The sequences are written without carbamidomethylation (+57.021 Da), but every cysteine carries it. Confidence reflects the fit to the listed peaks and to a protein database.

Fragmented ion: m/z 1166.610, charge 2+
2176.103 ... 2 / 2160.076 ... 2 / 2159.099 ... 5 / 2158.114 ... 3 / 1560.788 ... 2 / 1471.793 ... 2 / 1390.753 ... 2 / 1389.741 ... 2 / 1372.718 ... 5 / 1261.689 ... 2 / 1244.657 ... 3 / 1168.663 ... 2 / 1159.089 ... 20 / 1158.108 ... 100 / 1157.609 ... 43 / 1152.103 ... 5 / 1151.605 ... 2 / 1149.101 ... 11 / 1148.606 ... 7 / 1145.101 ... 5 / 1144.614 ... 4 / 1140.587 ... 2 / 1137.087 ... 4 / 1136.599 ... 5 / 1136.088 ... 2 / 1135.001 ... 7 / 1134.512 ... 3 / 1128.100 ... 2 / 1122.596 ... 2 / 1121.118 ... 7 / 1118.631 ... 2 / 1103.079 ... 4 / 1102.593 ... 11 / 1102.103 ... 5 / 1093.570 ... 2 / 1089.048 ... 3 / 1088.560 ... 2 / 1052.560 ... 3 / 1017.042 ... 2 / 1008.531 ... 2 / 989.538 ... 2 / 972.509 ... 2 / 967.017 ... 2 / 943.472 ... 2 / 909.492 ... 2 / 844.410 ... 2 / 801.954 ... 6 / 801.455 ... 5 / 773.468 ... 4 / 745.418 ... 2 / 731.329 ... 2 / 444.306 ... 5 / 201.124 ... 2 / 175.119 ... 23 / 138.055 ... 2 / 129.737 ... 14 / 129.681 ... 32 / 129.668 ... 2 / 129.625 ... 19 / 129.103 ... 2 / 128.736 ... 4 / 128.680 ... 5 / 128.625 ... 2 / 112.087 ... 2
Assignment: EVATNSELVQSGKSEISELRR
P(correct): 0.99
PTMs: none
Calculated monoisotopic mass: 2331.2030 Da
Bonds covered: 12 of 20
Precursor neutral mass: 2331.205 Da
Identified fragments:
* 112.09 = R-NH3 immonium
* 175.12 = y1
* 201.12 = a2
* 444.31 = y3
* 731.33 = b7
* 773.47 = y6
* 801.46 = y14(2+)
* 801.95 = y14(2+) 13C
* 844.41 = b8
* 909.49 = y16(2+)
* 943.47 = b9
* 972.51 = y8-NH3
* 989.54 = y8
* 1008.53 = y18-NH3(2+)
* 1017.04 = y18(2+)
* 1052.56 = y19(2+)
* 1093.57 = y20-NH3(2+)
* 1102.10 = y20(2+)
* 1157.61 = precursor-H2O(2+)
* 1158.11 = precursor-NH3(2+)
* 1244.66 = y11-NH3
* 1261.69 = y11
* 1372.72 = y12-NH3
* 1389.74 = y12
* 1390.75 = y12 13C
* 1471.79 = y13-NH3
* 2158.11 = b20
* 2159.10 = b20 13C

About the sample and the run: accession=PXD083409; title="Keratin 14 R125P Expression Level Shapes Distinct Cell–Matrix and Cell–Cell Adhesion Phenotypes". Sample origin: Homo sapiens. Experimental condition: material: integrin adhesion complexes from keratinocytes; time: 72 h culture; extract: DTBP-crosslinked integrin adhesion complex isolation, in-gel trypsin digestion. Proteins were digested with trypsin. Spectra were acquired on Q Exactive HF.